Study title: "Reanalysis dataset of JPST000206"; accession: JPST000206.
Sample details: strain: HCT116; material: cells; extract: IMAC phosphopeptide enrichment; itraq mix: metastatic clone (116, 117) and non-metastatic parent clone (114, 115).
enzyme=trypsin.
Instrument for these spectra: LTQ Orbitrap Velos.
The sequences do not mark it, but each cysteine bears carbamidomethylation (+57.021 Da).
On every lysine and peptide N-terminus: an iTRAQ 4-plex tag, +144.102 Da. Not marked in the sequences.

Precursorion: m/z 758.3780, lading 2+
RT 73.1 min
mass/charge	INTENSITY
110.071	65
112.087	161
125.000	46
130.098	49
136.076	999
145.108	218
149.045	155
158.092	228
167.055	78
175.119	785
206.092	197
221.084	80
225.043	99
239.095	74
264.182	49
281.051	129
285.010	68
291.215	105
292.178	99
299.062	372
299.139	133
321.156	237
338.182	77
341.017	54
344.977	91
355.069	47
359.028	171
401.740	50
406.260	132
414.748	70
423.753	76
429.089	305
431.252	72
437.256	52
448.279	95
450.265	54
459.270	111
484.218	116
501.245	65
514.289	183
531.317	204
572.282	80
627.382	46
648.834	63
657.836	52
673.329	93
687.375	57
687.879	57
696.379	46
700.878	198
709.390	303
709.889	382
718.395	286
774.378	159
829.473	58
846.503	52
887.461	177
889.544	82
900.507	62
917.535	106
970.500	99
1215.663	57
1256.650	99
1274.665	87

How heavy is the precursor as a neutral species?
1514.741 Da; that is (m/z − 1.00728) times 2.

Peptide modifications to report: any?
Yep: phosphorylation on T3.

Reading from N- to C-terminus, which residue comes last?
R, arginine.

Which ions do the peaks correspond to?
[(175.119, "y(1)"), (338.182, "y(2)"), (501.245, "y(3)"), (572.282, "y(4)"), (673.329, "y(5)"), (774.378, "y(6)"), (887.461, "y(7)"), (292.178, "b(1)"), (448.279, "b(2)"), (158.092, "y(1)-NH3"), (321.156, "y(2)-NH3"), (484.218, "y(3)-NH3"), (970.500, "y(8)-H3PO4"), (431.252, "b(2)-NH3"), (531.317, "b(3)-H3PO4"), (846.503, "b(6)-H3PO4"), (423.753, "b(6)-H3PO4(2+)"), (917.535, "b(7)-H3PO4"), (459.270, "b(7)-H3PO4(2+)"), (264.182, "a(1)"), (709.390, "precursor-H3PO4(2+)"), (112.087, "Imm-R-NH3"), (136.076, "Imm-Y"), (145.108, "cleaved tag"), (709.889, "precursor-H3PO4(2+) isotope")]

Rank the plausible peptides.
1. FRT(ph)ITTAYYR, probability 0.99

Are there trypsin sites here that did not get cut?
Count: 1. Location: after R2.

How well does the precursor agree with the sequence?
Expected m/z 758.3775; deviation +0.6 ppm.

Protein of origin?
Ras-related protein Rab-8A (RAB8A, P61006), residues 70 to 79 (shared; other genes: 1).

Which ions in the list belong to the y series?
y1, y2, y3, y4, y5, y6 and y7.